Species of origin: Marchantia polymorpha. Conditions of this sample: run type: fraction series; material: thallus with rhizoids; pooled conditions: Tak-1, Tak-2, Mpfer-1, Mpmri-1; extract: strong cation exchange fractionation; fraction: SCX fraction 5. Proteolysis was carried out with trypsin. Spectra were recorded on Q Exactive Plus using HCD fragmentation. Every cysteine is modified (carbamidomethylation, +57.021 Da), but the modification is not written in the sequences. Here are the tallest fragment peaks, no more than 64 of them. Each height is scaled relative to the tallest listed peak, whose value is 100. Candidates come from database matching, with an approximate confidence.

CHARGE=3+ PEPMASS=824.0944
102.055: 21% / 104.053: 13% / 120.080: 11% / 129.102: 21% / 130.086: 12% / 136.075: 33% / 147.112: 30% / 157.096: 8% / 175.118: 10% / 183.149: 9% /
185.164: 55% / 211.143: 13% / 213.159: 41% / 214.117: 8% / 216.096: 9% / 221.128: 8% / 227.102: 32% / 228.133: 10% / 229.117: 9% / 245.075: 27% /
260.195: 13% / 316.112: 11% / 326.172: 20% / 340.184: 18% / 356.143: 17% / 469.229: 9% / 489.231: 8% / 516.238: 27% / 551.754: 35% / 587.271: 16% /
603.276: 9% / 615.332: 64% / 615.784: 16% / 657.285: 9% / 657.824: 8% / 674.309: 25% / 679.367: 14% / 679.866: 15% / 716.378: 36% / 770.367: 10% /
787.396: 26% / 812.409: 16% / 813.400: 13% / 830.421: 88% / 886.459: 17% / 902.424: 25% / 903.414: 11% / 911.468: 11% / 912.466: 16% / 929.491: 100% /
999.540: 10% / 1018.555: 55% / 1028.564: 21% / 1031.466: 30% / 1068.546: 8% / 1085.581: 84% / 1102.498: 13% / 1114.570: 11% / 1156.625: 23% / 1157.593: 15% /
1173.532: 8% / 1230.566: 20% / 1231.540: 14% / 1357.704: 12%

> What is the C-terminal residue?
Residue: lysine (K).

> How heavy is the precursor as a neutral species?
Taking the proton mass 1.00728 off the m/z and then multiplying by 3 gives 2469.261 Da.

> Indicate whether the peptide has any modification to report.
Negative.

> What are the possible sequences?
1. VLPLDYNAIDEAAGVVNTPEEIK - 99%

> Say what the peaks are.
  929.491 y8
  830.421 y7
  1085.581 y10
  615.332 y5
  185.164 a2
  213.159 b2
  716.378 y6
  136.075 imm Y
  227.102 internal PE
  147.112 y1
  245.075 internal DE
  674.309 internal PLDYNA
  1156.625 y11
  102.055 imm E
  1028.564 y9
  129.102 y1-H2O
  326.172 internal PLD
  886.459 b8
  356.143 internal PEE
  912.466 y8-NH3
  812.409 y7-H2O
  813.400 y7-NH3
  260.195 y2
  211.143 internal LP
  130.086 y1-NH3
  316.112 internal DEA
  911.468 y8-H2O
  1114.570 b10
  999.540 b9
  228.133 internal AGV
  469.229 internal PEEI
  216.096 internal NT
  229.117 internal LD
  183.149 internal LP-CO
  603.276 internal PLDYN
  1068.546 y10-NH3
  157.096 internal GV
  489.231 internal PLDY
  214.117 internal VN

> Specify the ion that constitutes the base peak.
You are looking at y8 at m/z 929.491, which corresponds to the last 8 residues (VNTPEEIK), charge 1+.

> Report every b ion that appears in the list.
b2, b8, b9 and b10.